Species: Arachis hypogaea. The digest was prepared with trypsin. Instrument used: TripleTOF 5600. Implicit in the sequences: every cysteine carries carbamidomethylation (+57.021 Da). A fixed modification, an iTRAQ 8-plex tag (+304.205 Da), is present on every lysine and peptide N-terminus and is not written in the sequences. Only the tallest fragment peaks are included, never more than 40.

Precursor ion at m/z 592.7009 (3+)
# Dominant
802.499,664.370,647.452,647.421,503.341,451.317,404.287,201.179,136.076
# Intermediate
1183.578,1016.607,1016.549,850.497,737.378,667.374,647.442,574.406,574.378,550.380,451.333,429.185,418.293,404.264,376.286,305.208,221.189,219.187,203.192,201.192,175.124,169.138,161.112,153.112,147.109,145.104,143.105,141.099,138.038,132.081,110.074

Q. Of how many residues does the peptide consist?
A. 11 residues.

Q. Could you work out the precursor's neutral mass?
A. Result 1775.081 Da; calc: (m/z − 1.00728) × 3.

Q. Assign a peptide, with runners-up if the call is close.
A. VVALDVDLPVK - near certain, 99%

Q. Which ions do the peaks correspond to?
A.
- a1, 376.286
- b1, 404.287
- y1, 451.317
- b2, 503.341
- y2, 550.380
- b3, 574.378
- y3, 647.442
- b5, 802.499
- b7, 1016.607